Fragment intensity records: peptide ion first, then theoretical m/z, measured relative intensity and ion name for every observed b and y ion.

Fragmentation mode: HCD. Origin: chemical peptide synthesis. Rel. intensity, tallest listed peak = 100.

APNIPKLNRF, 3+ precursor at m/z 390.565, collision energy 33
166.086	2	y1
169.097	5	b2
275.161	1	y4++
283.140	2	b3
322.187	2	y2
339.208	7	y5++
387.735	70	y6++
436.230	23	y3
444.277	7	y7++
501.298	8	y8++
549.314	44	y4
549.825	6	y9++
677.409	17	y5
774.462	100	y6
887.546	5	y7
1001.589	3	y8

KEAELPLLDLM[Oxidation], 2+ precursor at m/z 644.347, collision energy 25
166.053	86	y1
258.145	3	b2
279.137	45	y2
329.182	2	b3
391.226	1	b7++
394.164	37	y3
447.768	2	b8++
458.225	11	b4
505.282	14	b9++
507.248	17	y4
561.824	9	b10++
571.309	100	b5
620.332	4	y5
668.361	5	b6
717.385	95	y6
781.445	24	b7
830.469	13	y7
894.529	48	b8
959.512	1	y8
1009.556	47	b9
1122.641	48	b10

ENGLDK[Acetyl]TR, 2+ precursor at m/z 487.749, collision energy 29
175.119	7	y1
244.093	4	b2
276.167	20	y2
281.153	2	y4++
301.114	4	b3
337.695	4	y5++
366.206	2	y6++
446.272	27	y3
561.299	100	y4
674.383	10	y5
731.405	37	y6
845.448	3	y7

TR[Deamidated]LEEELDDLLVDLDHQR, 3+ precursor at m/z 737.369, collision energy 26
175.119	2	y1
259.140	28	b2
372.224	11	b3
440.236	3	y3
555.263	3	y4
668.347	3	y5
669.836	3	y11++
726.378	16	y12++
783.374	14	y6
790.899	20	y13++
855.421	34	y14++
882.443	12	y7
919.942	58	y15++
976.484	100	y16++
995.527	8	y8
1102.490	7	b9
1108.611	2	y9
1215.574	3	b10

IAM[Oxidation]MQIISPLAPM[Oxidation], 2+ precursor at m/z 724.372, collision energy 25
166.053	9	y1
263.106	100	y2
334.143	10	y3
544.280	7	y5
591.263	5	b5
631.312	6	y6
704.347	9	b6
817.431	8	b7
904.463	4	b8
1001.516	2	b9
1114.600	4	b10
1185.637	15	b11

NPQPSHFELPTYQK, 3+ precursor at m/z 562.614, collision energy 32
147.113	17	y1
212.103	9	b2
275.171	12	y2
318.671	30	y5++
340.162	11	b3
375.213	2	y6++
438.235	13	y3
539.282	15	y4
581.798	29	y9++
625.314	13	y10++
636.335	100	y5
661.305	2	b6
673.841	77	y11++
749.419	25	y6
878.462	24	y7
937.416	3	b8
1025.530	19	y8
1050.500	3	b9

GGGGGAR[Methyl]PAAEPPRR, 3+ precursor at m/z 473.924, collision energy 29
115.050	6	b2
172.072	3	b3
175.119	8	y1
229.093	2	b4
263.166	100	y4++
327.688	2	y5++
383.701	2	b10++
428.273	7	y3
447.251	7	y8++
448.223	3	b11++
525.326	11	y4
527.268	2	b7
567.828	2	y10++
596.339	4	y11++
623.326	5	b14++
624.850	6	y12++
653.360	16	y13++
766.395	4	b10
895.438	45	b11

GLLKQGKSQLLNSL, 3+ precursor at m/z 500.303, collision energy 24
132.102	60	y1
171.113	17	b2
219.134	66	y2
284.197	14	b3
333.177	9	y3
406.753	1	b8++
412.292	6	b4
446.261	2	y4
470.782	8	b9++
527.324	57	b10++
540.350	6	b5
583.866	69	b11++
597.372	7	b6
640.888	94	b12++
664.898	7	y12++
684.404	100	b13++
725.467	4	b7

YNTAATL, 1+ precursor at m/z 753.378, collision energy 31
233.150	26	y2
278.114	100	b2
304.187	10	y3
379.161	57	b3
450.198	21	b4
521.235	18	b5

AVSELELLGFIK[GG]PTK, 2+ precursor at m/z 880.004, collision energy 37
147.113	17	y1
171.113	33	b2
248.160	20	y2
258.145	19	b3
345.213	100	y3
387.187	16	b4
500.271	10	b5
587.351	70	y4
629.314	12	b6
700.435	14	y5
742.398	10	b7
847.504	14	y6
904.525	72	y7
1017.609	33	y8
1130.693	21	y9
1259.736	18	y10
1372.820	4	y11

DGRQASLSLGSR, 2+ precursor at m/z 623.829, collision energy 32
175.119	6	y1
319.172	3	y3
329.157	8	b3
432.257	2	y4
519.289	5	y5
528.253	1	b5
537.804	1	y10++
566.315	100	y11++
632.373	4	y6
719.405	9	y7
728.369	5	b7
790.442	9	y8
815.401	5	b8
918.500	11	y9
928.485	4	b9
985.506	3	b10
1072.538	3	b11